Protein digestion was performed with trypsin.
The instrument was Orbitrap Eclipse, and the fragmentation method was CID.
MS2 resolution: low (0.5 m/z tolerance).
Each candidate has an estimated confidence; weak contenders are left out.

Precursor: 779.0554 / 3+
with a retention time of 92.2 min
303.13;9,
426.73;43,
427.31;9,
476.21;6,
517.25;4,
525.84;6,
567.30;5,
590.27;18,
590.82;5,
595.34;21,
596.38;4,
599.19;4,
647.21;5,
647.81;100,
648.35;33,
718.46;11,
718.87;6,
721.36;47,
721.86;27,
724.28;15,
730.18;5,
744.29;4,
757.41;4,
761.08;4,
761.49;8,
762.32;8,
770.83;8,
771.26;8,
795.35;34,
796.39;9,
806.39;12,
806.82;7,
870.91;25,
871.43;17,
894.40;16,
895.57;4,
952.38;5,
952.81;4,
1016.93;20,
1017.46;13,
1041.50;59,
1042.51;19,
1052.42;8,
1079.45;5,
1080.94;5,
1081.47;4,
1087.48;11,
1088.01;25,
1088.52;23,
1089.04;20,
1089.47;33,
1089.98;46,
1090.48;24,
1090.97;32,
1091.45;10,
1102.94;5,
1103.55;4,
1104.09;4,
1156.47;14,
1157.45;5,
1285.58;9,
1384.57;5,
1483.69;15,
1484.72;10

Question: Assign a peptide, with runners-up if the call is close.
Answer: [TMTpro]-FREDVVEDFVAEYEAGR, firm

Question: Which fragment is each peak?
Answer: y3 = 303.13, b4²⁺ = 426.73, b5²⁺ = 476.21, b6²⁺ = 525.84, b7²⁺ or b2-H2O = 590.27, y5 = 595.34, y5 iso1 = 596.38, b8²⁺ = 647.81, b9²⁺ = 721.36, y6 = 724.28, b10²⁺ = 770.83, y7 = 795.35, y7 iso1 = 796.39, b11²⁺ = 806.39, b12²⁺ = 870.91, y8 = 894.40, y8 iso1 = 895.57, b13²⁺ = 952.38, b14²⁺ = 1016.93, y9 = 1041.50, y9 iso1 = 1042.51, b15²⁺ = 1052.42, b16²⁺ = 1080.94, y10 = 1156.47, y10 iso1 = 1157.45, y11 = 1285.58, y12 = 1384.57, y13 = 1483.69, y13 iso1 = 1484.72

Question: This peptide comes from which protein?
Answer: tRNA-specific 2-thiouridylase MnmA (mnmA, A0A291QGU7), residues 90 to 106.

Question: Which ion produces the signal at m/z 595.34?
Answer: That peak, m/z 595.34, is y5: the last 5 residues (YEAGR), charge 1+.

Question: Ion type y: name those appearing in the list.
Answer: y3, y5, y6, y7, y8, y9, y10, y11, y12 and y13.